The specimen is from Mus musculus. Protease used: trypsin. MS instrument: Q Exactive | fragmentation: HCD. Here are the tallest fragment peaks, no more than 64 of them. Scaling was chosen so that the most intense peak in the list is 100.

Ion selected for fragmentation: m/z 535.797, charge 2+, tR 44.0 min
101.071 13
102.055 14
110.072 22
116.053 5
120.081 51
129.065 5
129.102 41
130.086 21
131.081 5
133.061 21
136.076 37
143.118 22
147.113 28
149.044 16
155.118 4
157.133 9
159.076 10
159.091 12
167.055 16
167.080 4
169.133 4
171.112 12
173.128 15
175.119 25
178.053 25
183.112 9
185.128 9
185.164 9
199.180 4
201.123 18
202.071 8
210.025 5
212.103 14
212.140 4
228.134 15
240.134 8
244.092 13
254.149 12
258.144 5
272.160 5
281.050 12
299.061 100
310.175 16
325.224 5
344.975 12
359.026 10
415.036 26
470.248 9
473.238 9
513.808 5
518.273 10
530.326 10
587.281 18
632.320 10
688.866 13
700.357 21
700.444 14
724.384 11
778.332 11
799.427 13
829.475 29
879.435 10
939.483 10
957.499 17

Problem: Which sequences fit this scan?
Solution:
- LGTVLNYYK | very high, 99%

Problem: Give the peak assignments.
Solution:
147.113: y1 +K
310.175: y2 +Y
473.238: y3 +Y
587.281: y4 +N
799.427: y6 +VL
957.499: y8 +GT
171.112: b2 +LG
272.160: b3 +T
129.102: y1-H2O
130.086: y1-NH3
939.483: y8-H2O
470.248: y8-H2O++
254.149: b3-H2O
143.118: a2
240.134: internal-GTV-H2O
258.144: internal-GTV
136.076: Y immonium

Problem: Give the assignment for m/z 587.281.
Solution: m/z 587.281 is assigned as y4, that is, the last 4 residues (NYYK), charge 1+.

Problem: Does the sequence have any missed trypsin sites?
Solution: No missed cleavages.